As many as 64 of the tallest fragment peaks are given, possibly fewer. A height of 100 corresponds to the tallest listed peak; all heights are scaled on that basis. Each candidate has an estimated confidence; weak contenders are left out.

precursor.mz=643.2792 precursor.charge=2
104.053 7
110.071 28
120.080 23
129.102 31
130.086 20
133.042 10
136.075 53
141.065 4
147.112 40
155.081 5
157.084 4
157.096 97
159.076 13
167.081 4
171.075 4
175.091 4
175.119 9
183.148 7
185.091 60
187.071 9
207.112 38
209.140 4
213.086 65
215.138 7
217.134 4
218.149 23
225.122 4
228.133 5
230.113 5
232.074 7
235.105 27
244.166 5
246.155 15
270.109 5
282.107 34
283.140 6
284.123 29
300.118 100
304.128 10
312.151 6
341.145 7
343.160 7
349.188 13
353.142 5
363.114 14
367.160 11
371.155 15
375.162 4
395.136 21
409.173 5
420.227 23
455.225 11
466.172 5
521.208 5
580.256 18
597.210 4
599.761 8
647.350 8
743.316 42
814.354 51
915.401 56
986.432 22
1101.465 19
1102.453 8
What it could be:
- SPDATAYC[+57.0215]AMAK - high
Modifications: carbamidomethylation on C8; Formula: C53H84N14O19S2; Calculated mass: 1284.5479 Da; Bond coverage: 11 of 11; Observed mass: 1284.544 Da; Order taken from the database: none
Peak labels:
- 104.053: imm M
- 129.102: y1-H2O
- 130.086: y1-NH3
- 133.042: imm C(cam)
- 136.075: imm Y
- 147.112: y1
- 157.096: a2
- 159.076: internal DA-CO
- 167.081: b2-H2O
- 185.091: b2
- 187.071: internal DA
- 207.112: internal AY-CO
- 213.086: internal PD
- 218.149: y2
- 232.074: internal C[+57.0215]A
- 235.105: internal AY
- 282.107: b3-H2O
- 284.123: internal PDA
- 300.118: b3
- 343.160: a4
- 349.188: y3
- 353.142: b4-H2O
- 363.114: internal C[+57.0215]AM
- 371.155: b4
- 395.136: internal AYC[+57.0215]
- 420.227: y4
- 466.172: internal AYC[+57.0215]A
- 580.256: y5
- 599.761: y11 2+
- 743.316: y6
- 814.354: y7
- 915.401: y8
- 986.432: y9
- 1101.465: y10

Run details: Protein digestion was performed with trypsin. For these measurements the instrument was Q Exactive. Fragment m/z values are singly charged equivalents where a charge could be assigned, and as recorded otherwise.